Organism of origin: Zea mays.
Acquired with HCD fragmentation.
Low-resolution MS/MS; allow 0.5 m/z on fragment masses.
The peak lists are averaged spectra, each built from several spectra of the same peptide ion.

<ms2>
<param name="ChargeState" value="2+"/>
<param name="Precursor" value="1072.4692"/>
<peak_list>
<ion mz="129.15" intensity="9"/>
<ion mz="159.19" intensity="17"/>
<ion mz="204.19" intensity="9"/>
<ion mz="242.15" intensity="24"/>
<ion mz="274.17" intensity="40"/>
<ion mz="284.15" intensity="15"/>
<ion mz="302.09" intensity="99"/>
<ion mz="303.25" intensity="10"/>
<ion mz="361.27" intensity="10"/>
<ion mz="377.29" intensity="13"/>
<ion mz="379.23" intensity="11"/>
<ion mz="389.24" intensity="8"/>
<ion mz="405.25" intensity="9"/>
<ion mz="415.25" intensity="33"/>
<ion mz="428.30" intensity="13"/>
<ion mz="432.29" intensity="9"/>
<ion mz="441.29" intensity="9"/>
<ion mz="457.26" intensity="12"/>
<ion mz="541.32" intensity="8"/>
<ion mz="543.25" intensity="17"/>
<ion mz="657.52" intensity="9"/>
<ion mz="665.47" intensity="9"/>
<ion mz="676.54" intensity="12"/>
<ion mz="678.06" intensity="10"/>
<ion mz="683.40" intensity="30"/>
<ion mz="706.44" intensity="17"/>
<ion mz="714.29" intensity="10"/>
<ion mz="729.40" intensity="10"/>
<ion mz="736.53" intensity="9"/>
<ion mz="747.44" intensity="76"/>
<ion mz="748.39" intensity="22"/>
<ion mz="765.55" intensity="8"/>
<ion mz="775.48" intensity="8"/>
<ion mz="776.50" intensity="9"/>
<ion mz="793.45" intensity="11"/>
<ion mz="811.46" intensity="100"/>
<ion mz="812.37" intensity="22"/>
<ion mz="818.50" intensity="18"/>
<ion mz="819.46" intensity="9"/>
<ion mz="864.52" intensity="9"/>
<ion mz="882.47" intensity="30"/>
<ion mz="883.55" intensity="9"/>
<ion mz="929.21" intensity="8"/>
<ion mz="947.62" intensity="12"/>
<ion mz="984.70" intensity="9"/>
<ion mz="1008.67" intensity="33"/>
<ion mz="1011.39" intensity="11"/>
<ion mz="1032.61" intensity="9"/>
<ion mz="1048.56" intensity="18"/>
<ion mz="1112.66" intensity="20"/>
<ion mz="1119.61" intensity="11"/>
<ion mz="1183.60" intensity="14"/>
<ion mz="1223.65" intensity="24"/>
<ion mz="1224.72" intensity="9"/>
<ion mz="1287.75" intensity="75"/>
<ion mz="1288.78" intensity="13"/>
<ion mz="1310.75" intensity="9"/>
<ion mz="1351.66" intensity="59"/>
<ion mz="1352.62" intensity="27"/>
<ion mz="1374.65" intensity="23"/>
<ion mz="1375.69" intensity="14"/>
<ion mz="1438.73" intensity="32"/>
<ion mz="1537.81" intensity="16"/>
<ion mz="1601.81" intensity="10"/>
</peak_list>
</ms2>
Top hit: DWLQYSPAATEAPGSEM[Oxidation]M[Oxidation]K
Assignment confidence: 0.99
Modified residues: oxidation on M17 and oxidation on M18
Elemental formula: C92H138N22O33S2
Backbone bonds with an ion: 12 of 18
Order not shown by the fragments: D1-W2, P7-A8, G14-E16, M17-K19
Fragment ions: 811.46 y(7), 302.09 b(2), 1351.66 y(13), 274.17 a(2), 415.25 b(3), 1438.73 y(14), 882.47 y(8), 1352.62 y(13) iso1, 812.37 y(7) iso1, 1112.66 y(10), 159.19 immonium W, 543.25 b(4), 706.44 b(5), 284.15 b(2)-H2O, 1183.60 y(11), 676.54 y(13)²⁺, 793.45 b(6), 1011.39 y(9), 1601.81 y(15), 714.29 y(6), 129.15 y(1)-H2O, 441.29 y(3), 864.52 y(8)-H2O, 1032.61 b(9), 776.50 b(6)-NH3, 883.55 y(8) iso1, 775.48 b(6)-H2O, 765.55 a(6)